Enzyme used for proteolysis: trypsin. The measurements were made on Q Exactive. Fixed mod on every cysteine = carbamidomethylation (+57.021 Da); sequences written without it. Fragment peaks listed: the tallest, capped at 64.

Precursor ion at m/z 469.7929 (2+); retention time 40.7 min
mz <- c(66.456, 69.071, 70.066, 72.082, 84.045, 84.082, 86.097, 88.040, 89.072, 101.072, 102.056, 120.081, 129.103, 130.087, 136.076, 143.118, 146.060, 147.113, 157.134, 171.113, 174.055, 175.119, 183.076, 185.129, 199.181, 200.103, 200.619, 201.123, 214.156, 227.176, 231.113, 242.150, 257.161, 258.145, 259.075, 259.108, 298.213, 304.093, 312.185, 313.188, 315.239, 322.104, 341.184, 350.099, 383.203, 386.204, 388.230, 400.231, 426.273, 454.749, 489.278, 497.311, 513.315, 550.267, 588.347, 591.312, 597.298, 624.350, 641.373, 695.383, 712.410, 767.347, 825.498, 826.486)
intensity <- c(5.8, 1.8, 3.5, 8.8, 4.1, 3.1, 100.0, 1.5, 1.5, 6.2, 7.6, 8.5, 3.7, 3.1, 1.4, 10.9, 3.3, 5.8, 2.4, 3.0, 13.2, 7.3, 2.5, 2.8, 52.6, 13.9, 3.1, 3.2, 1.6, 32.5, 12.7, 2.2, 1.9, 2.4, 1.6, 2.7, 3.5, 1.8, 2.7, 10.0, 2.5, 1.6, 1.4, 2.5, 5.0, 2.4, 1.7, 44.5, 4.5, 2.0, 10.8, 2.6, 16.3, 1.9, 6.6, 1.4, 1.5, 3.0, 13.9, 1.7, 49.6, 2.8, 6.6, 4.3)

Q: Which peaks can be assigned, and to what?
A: Imm-L/I at 86.097 | a2 at 199.181 | y7 at 712.410 | y4 at 400.231 | b2 at 227.176 | y5 at 513.315 | AQ internal at 200.103 | y6 at 641.373 | LAQ internal at 313.188 | y1 at 175.119 | y8 at 825.498 | Imm-Q at 101.072 | y4-NH3 at 383.203 | b4 at 426.273 | Imm-Q-NH3 at 84.045 | b3 at 298.213 | Imm-P at 70.066 | y4++ at 200.619 | y6-NH3 at 624.350 | LA internal at 185.129 | LA-CO internal at 157.134 | QI internal at 242.150 | y5++ at 257.161 | y7-NH3 at 695.383 | QI-CO internal at 214.156

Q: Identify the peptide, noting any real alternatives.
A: ILAQIPAGR (secure)

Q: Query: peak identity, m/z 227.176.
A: Assignment for m/z 227.176: b2, i.e. the first 2 residues (IL), charge 1+.

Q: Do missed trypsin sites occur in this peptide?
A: Zero missed sites.